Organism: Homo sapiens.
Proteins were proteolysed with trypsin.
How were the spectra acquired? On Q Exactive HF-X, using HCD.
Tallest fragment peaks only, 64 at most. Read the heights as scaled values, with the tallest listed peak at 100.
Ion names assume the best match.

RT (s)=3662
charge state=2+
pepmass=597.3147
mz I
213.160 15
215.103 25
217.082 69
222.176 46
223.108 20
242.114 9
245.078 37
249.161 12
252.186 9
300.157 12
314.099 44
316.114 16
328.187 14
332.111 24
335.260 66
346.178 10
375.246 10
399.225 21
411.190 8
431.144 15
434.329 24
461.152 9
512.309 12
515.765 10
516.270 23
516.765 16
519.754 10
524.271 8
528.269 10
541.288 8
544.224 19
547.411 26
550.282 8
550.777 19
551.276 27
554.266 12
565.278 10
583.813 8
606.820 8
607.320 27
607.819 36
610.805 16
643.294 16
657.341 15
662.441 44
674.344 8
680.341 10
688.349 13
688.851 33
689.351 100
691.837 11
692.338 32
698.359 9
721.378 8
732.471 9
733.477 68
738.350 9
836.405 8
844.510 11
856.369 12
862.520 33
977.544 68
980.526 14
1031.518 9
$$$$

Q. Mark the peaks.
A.
m/z 222.176: y2
m/z 335.260: y3
m/z 434.329: y4
m/z 547.411: y5
m/z 662.441: y6
m/z 733.477: y7
m/z 862.520: y8
m/z 977.544: y9
m/z 217.082: b2
m/z 332.111: b3
m/z 461.152: b4
m/z 844.510: y8-H2O
m/z 314.099: b3-H2O
m/z 300.157: ADL internal
m/z 316.114: DEA internal
m/z 328.187: DLV internal
m/z 399.225: ADLV internal
m/z 431.144: DEAD internal

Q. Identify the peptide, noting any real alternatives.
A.
1) DTDEADLVLAK(+4), 0.99

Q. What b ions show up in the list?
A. b2, b3 and b4.

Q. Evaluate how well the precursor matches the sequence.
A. Calculation gives m/z 597.3135, hence an error of +2.0 ppm.

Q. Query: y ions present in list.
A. y2, y3, y4, y5, y6, y7, y8 and y9.

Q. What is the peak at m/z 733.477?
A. m/z 733.477 is identified as y7, representing the last 7 residues (ADLVLAK), charge 1+.